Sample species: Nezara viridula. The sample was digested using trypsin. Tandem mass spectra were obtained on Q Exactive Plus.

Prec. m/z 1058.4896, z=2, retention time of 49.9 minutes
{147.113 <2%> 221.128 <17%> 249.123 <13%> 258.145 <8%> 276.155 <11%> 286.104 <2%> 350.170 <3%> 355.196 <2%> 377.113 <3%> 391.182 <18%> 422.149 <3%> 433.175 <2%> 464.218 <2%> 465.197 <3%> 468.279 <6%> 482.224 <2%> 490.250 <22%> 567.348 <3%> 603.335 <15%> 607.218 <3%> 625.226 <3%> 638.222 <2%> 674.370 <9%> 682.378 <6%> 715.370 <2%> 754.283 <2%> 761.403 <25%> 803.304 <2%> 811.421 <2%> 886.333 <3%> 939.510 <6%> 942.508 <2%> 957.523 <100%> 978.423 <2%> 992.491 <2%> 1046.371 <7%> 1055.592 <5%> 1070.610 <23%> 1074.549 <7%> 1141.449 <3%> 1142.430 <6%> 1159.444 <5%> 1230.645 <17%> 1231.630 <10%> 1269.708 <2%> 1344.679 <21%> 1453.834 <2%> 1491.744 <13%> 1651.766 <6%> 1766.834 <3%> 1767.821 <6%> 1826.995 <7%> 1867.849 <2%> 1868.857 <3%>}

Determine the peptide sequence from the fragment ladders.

The precursor has m/z 1058.4896 and charge 2+, which gives a neutral mass of 2114.965 Da.

y ions, from the C-terminus, starting at water plus a proton (19.018):
y1 147.113: +128.095 = K
y2 276.155: +129.042 = E
y3 391.182: +115.027 = D
y4 490.250: +99.068 = V
y5 603.335: +113.085 = L/I
y6 674.370: +71.035 = A
y7 761.403: +87.033 = S
y9 957.523: +196.120 = possibly P + V
y10 1070.610: +113.087 = L/I
y11 1230.645: +160.035 = C(+57.02)
y12 1344.679: +114.034 = N
y13 1491.744: +147.065 = F
y14 1651.766: +160.022 = C(+57.02)
y16 1867.849: +216.083 = possibly D + T, or E + S
End of the y ladder to MH+: 248.12 = possibly F + T

The b ions, taken from the N-terminus, build up from a proton (1.007):
b2 249.123: +248.116 = possibly F + T
b3 350.170: +101.047 = T
b4 465.197: +115.027 = D
b5 625.226: +160.029 = C(+57.02)
b7 886.333: +261.107 = possibly F + N
b8 1046.371: +160.038 = C(+57.02)
b9 1159.444: +113.073 = L/I

The steps fix [248.116]TDC[+57.0215]FNC[+57.0215]L[196.120]SALVDEK, where a mass stands for residues that they leave open. Leu and Ile weigh the same, so both are written L.

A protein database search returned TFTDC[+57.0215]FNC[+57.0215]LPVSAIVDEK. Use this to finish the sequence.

The gap of 248.116 is TF, calculated 248.116.
The gap of 196.120 is PV, calculated 196.121.
The whole peptide comes to 2114.965 Da, against 2114.965 measured.

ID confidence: high
Marked peaks: y9 957.52 | y7 761.40 | y10 1070.61 | y4 490.25 | y12 1344.68 | y3 391.18 | y11 1230.65 | a2 221.13 | y5 603.34 | b2 249.12 | y13 1491.74 | y2 276.16 | y6 674.37 | y2-18 258.15 | b8 1046.37 | y14 1651.77 | int PVSAI 468.28 | b9-17 1142.43 | y9-18 939.51 | b9 1159.44 | b4 465.20 | b5 625.23 | y16+i 1868.86 | b9-18 1141.45 | int C[+57.0215]FN 422.15 | b3 350.17 | int TDC[+57.0215] 377.11 | b7 886.33 | int PVSAIV 567.35 | b5-18 607.22 | b6-18 754.28 | int PVSA 355.20 | y16 1867.85 | y1 147.11